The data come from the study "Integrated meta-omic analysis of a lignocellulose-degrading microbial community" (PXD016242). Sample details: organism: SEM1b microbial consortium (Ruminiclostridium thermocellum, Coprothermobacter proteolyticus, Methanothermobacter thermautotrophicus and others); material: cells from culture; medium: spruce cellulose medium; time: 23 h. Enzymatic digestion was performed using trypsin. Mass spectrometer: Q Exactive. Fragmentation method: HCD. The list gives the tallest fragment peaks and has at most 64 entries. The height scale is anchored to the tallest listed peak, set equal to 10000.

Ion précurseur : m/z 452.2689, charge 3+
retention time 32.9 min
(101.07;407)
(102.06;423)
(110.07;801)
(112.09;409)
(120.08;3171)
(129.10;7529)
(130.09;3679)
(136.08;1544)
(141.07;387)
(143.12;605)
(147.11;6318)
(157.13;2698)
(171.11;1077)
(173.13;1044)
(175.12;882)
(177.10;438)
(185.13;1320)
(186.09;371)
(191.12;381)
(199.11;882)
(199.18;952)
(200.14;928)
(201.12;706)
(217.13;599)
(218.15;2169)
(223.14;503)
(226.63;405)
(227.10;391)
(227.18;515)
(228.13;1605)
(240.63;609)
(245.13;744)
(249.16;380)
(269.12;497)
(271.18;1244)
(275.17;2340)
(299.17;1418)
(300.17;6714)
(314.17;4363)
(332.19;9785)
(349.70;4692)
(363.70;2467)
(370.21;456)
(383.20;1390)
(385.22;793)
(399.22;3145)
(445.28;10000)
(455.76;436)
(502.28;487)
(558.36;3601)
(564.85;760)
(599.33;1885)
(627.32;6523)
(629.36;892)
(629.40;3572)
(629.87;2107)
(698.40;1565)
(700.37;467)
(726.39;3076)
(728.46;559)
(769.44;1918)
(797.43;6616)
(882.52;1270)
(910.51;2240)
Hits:
1. PERPFVAILGGAK, probability 0.99
Mods: none | Elemental formula: C63H103N17O16 | Calculated monoisotopic mass: 1353.7769 Da | Intensity explained: 82% | Peptide ends: one end was not made by the enzyme
Assignments:
immonium E	102.06
immonium R-NH3	112.09
immonium F	120.08
y1-H2O	129.10
y1-NH3	130.09
int VA-CO	143.12
y1	147.11
int AI-CO	157.13
int VA	171.11
int AI	185.13
int GGA	186.09
a2	199.11
int IL-CO	199.18
y2-H2O	200.14
y2-NH3	201.12
int PF-CO	217.13
y2	218.15
y5++	223.14
b2	227.10
int IL	227.18
int LGG	228.13
b4++	240.63
int PF	245.13
y3	275.17
int LGGA	299.17
b5++	314.17
y4	332.19
b6++	363.70
b3	383.20
b7++	399.22
y5	445.28
b8++	455.76
y6	558.36
y11++	564.85
a5	599.33
b5	627.32
y12++	629.36
y7	629.40
a6	698.40
b6	726.39
y8	728.46
a7	769.44
b7	797.43
a8	882.52
b8	910.51